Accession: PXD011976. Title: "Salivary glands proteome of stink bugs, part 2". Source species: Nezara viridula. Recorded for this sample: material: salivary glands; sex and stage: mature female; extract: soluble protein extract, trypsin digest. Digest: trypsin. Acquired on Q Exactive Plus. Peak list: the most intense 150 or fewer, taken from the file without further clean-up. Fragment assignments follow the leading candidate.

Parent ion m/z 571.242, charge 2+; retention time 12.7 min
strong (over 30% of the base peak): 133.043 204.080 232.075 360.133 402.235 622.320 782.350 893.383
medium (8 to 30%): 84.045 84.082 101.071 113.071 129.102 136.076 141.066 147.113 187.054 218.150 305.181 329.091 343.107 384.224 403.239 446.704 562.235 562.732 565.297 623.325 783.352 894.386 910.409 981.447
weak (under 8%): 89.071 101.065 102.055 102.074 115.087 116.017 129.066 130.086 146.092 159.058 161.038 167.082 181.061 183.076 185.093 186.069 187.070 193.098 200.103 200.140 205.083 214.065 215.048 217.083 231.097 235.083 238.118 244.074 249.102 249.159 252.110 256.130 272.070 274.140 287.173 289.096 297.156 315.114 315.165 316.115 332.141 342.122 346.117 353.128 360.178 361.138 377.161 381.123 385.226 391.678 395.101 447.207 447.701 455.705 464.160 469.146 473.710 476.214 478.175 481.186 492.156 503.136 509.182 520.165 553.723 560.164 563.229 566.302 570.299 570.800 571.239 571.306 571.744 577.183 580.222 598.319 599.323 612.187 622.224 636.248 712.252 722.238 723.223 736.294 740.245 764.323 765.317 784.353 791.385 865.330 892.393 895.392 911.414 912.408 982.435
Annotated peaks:
147.113 → y1 +K
218.150 → y2 +A
305.181 → y3 +S
402.235 → y4 +P
565.297 → y5 +Y
622.320 → y6 +G
782.350 → y7 +C[Carbamidomethyl]
391.678 → y7(2+)
910.409 → y8 +Q
455.705 → y8(2+)
981.447 → y9 +A
232.075 → b2 +C[Carbamidomethyl]A
360.133 → b3 +Q
520.165 → b4 +C[Carbamidomethyl]
577.183 → b5 +G
740.245 → b6 +Y
129.102 → y1-H2O
130.086 → y1-NH3
200.140 → y2-H2O
287.173 → y3-H2O
384.224 → y4-H2O
765.317 → y7-NH3
892.393 → y8-H2O
893.383 → y8-NH3
446.704 → y8-H2O(2+)
214.065 → b2-H2O
342.122 → b3-H2O
343.107 → b3-NH3
503.136 → b4-NH3
560.164 → b5-NH3
722.238 → b6-H2O
723.223 → b6-NH3
133.043 → a1
204.080 → a2
332.141 → a3
712.252 → a6
562.235 → parent-H2O(2+)
571.239 → parent(2+)
167.082 → internal-PS-H2O
185.093 → internal-PS
200.103 → internal-AQ
238.118 → internal-PSA-H2O
256.130 → internal-PSA
289.096 → internal-QC[Carbamidomethyl]
346.117 → internal-QC[Carbamidomethyl]G
381.123 → internal-C[Carbamidomethyl]GY
478.175 → internal-C[Carbamidomethyl]GYP
509.182 → internal-QC[Carbamidomethyl]GY
84.045 → imm(Q-NH3)
84.082 → imm(K-NH3)
101.071 → imm(Q)
136.076 → imm(Y)
102.074 → imm(Q) 13C
205.083 → a2 13C
361.138 → b3 13C
385.226 → y4-H2O 13C
403.239 → y4 13C
447.207 → y8-H2O(2+) 13C
562.732 → parent-H2O(2+) 13C
563.229 → parent-H2O(2+) 13C2
566.302 → y5 13C
571.744 → parent(2+) 13C
623.325 → y6 13C
783.352 → y7 13C
784.353 → y7 13C2
894.386 → y8-NH3 13C
895.392 → y8-NH3 13C2
911.414 → y8 13C
Peptide: C[Carbamidomethyl]AQC[Carbamidomethyl]GYPSAK
ID confidence: 0.99
Modifications: carbamidomethylation on C1 and carbamidomethylation on C4 | Explained intensity: 82% | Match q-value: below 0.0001 | Species: Nezara viridula | Measured neutral mass: 1140.469 Da